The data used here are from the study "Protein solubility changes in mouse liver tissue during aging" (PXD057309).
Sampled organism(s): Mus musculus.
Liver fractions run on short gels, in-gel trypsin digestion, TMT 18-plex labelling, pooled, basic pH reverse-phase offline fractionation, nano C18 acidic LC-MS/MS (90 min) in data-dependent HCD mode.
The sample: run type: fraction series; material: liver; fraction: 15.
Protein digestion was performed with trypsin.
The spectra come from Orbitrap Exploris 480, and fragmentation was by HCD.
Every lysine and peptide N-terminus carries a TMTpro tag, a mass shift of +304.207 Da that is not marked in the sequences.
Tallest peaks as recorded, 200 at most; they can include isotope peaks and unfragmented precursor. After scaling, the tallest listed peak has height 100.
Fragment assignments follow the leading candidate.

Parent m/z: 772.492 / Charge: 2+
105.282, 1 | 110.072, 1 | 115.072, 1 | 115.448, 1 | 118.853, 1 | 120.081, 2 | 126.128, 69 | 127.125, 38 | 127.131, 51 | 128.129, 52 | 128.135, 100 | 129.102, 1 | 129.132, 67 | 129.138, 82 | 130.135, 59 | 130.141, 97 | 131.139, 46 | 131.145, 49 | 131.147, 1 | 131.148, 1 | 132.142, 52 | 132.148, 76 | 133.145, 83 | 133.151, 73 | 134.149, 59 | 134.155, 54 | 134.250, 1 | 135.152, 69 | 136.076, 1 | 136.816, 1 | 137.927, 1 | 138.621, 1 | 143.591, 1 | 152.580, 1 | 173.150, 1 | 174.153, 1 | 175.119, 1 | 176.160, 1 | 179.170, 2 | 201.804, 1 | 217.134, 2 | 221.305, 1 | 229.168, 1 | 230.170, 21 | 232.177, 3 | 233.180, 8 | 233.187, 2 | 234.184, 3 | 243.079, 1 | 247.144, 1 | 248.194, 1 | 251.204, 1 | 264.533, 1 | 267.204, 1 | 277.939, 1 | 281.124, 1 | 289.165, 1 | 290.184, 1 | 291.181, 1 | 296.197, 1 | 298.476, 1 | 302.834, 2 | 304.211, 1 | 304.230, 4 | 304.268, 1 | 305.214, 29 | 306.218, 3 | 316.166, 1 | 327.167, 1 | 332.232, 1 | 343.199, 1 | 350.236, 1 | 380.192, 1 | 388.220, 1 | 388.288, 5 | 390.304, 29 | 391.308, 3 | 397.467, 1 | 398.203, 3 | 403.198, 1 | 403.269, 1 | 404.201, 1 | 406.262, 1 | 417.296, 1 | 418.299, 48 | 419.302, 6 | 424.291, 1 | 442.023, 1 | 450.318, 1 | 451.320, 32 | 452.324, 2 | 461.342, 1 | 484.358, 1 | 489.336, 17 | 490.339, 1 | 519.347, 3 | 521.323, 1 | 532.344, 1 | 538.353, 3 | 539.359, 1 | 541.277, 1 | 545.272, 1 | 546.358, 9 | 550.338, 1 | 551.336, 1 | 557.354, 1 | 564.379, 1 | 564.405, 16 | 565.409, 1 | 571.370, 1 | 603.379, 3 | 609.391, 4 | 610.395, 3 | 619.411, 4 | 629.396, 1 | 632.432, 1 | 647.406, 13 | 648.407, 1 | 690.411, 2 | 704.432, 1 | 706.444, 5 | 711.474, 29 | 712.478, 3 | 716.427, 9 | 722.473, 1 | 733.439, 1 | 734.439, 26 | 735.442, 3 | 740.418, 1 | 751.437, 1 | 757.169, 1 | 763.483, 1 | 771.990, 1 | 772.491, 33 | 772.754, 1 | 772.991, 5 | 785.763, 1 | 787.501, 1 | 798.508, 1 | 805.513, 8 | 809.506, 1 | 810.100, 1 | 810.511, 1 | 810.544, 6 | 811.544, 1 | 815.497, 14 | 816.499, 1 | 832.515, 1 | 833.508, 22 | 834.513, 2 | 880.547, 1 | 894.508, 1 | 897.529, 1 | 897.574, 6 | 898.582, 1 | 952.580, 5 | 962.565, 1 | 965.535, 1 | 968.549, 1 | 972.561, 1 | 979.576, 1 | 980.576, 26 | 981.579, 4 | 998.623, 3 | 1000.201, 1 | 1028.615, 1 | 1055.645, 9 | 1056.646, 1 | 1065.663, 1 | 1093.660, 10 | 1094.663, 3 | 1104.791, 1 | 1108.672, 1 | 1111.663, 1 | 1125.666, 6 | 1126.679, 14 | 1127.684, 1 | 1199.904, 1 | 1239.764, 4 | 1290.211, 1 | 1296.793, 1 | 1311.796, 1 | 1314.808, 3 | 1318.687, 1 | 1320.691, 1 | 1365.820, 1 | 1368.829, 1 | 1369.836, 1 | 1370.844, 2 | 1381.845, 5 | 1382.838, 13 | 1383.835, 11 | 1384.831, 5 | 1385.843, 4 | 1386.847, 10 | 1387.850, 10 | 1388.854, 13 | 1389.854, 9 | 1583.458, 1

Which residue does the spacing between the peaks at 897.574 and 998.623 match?
For a gap of 101.049, the match is threonine (T), with residue mass 101.048.

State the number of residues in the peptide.
Peptide length = 9 residues.

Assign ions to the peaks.
* 451.320 = y1 +K
* 564.405 = y2 +L
* 711.474 = y3 +F
* 810.544 = y4 +V
* 897.574 = y5 +S
* 998.623 = y6 +T
* 1055.645 = y7 +G
* 1126.679 = y8 +A
* 418.299 = b1 +L
* 489.336 = b2 +A
* 546.358 = b3 +G
* 647.406 = b4 +T
* 734.439 = b5 +S
* 833.508 = b6 +V
* 980.576 = b7 +F
* 1093.660 = b8 +L
* 880.547 = y5-NH3
* 1108.672 = y8-H2O
* 629.396 = b4-H2O
* 716.427 = b5-H2O
* 815.497 = b6-H2O
* 962.565 = b7-H2O
* 390.304 = a1
* 461.342 = a2
* 619.411 = a4
* 706.444 = a5
* 805.513 = a6
* 952.580 = a7
* 1065.663 = a8
* 763.483 = p-H2O^2+
* 772.491 = p^2+
* 247.144 = internal VF
* 120.081 = imm F
* 305.214 = cleaved tag
* 126.128 = reporter ion
* 127.125 = reporter ion
* 127.131 = reporter ion
* 128.129 = reporter ion
* 128.135 = reporter ion
* 129.132 = reporter ion
* 129.138 = reporter ion
* 130.135 = reporter ion
* 130.141 = reporter ion
* 131.139 = reporter ion
* 131.145 = reporter ion
* 131.147 = reporter ion
* 131.148 = reporter ion
* 132.142 = reporter ion
* 132.148 = reporter ion
* 133.145 = reporter ion
* 133.151 = reporter ion
* 134.149 = reporter ion
* 134.155 = reporter ion
* 135.152 = reporter ion
* 306.218 = cleaved tag M+1
* 391.308 = a1 M+1
* 419.302 = b1 M+1
* 452.324 = y1 M+1
* 490.339 = b2 M+1
* 565.409 = y2 M+1
* 648.407 = b4 M+1
* 712.478 = y3 M+1
* 735.442 = b5 M+1
* 772.991 = p^2+ M+1
* 811.544 = y4 M+1
* 816.499 = b6-H2O M+1
* 834.513 = b6 M+1
* 898.582 = y5 M+1
* 981.579 = b7 M+1
* 1056.646 = y7 M+1
* 1094.663 = b8 M+1
* 1127.684 = y8 M+1

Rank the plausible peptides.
{"LAGTSVFLK": "very high"}

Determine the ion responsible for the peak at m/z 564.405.
The peak at m/z 564.405 belongs to y2, i.e. the last 2 residues (LK), charge 1+.